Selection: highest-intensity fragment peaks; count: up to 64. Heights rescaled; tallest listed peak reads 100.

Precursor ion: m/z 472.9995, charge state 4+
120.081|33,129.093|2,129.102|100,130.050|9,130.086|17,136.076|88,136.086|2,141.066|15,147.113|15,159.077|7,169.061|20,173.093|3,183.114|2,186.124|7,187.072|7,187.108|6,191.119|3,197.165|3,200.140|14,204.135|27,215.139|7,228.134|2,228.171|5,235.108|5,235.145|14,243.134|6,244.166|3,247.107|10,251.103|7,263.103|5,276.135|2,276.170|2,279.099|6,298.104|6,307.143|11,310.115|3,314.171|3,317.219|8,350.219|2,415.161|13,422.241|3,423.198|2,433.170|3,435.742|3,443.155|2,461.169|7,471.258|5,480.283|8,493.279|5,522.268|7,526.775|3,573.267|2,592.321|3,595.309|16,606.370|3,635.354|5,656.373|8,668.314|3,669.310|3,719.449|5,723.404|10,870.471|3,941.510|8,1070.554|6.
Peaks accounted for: 147.113: y1 +K; 204.135: y2 +G; 317.219: y3 +L; 480.283: y4 +Y; 595.309: y5 +D; 723.404: y6 +K; 870.471: y7 +F; 435.742: y7++; 941.510: y8 +A; 471.258: y8++; 1070.554: y9 +E; 592.321: y10++ +L; 656.373: y11++ +K; 187.072: b2 +EG; 129.102: y1-H2O; 130.086: y1-NH3; 186.124: y2-H2O; 187.108: y2-NH3; 526.775: y9-H2O++; 169.061: b2-H2O; 298.104: b3-H2O; 461.169: b4-H2O; 159.077: a2; 215.139: int LE-CO; 228.171: int VK; 243.134: int LE; 251.103: int DY-CO; 276.170: int FK; 279.099: int DY; 314.171: int LEA; 120.081: F immonium; 136.076: Y immonium
Peptide: EGEYVKLEAFKDYLGK, probability 0.99
Modified residues: none | Precursor mass error: +3.7 ppm | Explained intensity: 73% | Protein's organism: Treponema denticola | Residues the ladder does not order: E1-G2, E3-V5

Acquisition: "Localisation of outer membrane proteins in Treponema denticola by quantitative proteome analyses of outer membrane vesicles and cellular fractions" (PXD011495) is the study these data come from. Organism of origin: Treponema denticola ATCC 35405. Recorded for this sample: strain: ATCC 35405. enzyme=trypsin. Peptides were fragmented with HCD and the spectra were recorded on Q Exactive.